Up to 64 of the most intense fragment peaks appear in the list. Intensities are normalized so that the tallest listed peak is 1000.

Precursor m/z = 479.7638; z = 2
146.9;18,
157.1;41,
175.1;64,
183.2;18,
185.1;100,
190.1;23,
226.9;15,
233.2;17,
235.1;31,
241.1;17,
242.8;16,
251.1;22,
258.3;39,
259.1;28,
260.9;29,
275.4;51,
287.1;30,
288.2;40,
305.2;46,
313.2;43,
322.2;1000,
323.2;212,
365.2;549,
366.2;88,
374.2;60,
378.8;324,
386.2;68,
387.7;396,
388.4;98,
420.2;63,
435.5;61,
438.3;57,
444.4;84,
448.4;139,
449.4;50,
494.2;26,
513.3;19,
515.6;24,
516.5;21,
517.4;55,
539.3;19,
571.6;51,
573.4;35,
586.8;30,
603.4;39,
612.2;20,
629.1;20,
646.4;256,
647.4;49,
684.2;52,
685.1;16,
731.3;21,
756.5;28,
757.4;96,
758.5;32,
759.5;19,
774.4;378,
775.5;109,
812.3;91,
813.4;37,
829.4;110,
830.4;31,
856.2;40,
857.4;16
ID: ALQEELQK - 0.99
Theoretical neutral mass: 957.5131 Da
Matched intensity: 39%
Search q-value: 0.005
From protein: Uncharacterized protein YwqB (ywqB, P96714)
Residues: 521-528
Order not shown by the fragments: L6-Q7
Fragment ions: [(387.7, "y6++"), (774.4, "y6+"), (378.8, "y6-H2O++"), (646.4, "y5+"), (775.5, "y6+ isotope"), (185.1, "b2+"), (388.4, "y3+"), (757.4, "y6-NH3+"), (812.3, "b7+"), (444.4, "y7++"), (517.4, "y4+"), (647.4, "y5+ isotope"), (313.2, "b3+"), (157.1, "a2+"), (813.4, "b7+ isotope"), (758.5, "y6-NH3+ isotope"), (756.5, "y6-H2O+")]

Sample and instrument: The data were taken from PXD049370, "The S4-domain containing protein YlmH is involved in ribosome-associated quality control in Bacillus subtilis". The origin of the sample is Bacillus subtilis subsp. subtilis str. 168. Sample details: strain: 168; material: cells; medium: LB; extract: anti-FLAG affinity pull-down, in-gel tryptic digest. Proteins were cut into peptides with trypsin. MS/MS acquired on Q Exactive Plus. Fragment m/z values are accurate only to about 0.5.